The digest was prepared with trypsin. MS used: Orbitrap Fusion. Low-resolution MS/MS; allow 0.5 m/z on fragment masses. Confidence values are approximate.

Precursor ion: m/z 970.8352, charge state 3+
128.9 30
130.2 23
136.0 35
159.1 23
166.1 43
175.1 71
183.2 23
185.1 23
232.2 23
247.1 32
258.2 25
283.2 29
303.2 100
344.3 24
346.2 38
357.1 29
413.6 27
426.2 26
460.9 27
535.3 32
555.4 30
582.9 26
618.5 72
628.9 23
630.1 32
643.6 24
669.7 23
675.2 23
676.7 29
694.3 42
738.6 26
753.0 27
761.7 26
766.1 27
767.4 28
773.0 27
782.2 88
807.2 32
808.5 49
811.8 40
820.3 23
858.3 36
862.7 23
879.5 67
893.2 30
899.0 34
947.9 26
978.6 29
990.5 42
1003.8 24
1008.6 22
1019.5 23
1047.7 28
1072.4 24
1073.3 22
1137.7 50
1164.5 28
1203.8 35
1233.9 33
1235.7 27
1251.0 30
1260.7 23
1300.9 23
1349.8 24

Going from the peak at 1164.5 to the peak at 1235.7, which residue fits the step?
Peak-to-peak difference 71.2; matches alanine (A), residue mass 71.0.

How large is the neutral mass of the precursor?
The m/z less the proton mass (1.00728), all multiplied by 3, is 2909.484 Da.

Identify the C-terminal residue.
Residue: arginine (R).

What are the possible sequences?
1) TDAGFHHIVWALPGGTLFGIHQHDKR, very strong, 99%

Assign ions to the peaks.
175.1	y1
303.2	y2
555.4	y4
820.3	y6
990.5	y8
1137.7	y9
676.7	y11²⁺
782.2	y14²⁺
761.7	y20³⁺
807.2	y21³⁺
899.0	y24³⁺
879.5	b8
978.6	b9
1164.5	b10
582.9	b10²⁺
1235.7	b11
618.5	b11²⁺
675.2	b12²⁺
773.0	y14-H2O²⁺
159.1	Imm-W

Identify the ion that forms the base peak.
m/z 303.2 is y2: the last 2 residues (KR), charge 1+.

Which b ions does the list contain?
b8, b9, b10, b11 and b12.

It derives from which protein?
Glyoxalase/bleomycin resistance protein/dioxygenase (MSMEG_4313, A0R0A1), residues 45 to 70 (other genes whose proteins hold it: 1).

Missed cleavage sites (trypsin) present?
1 left uncut: after K25.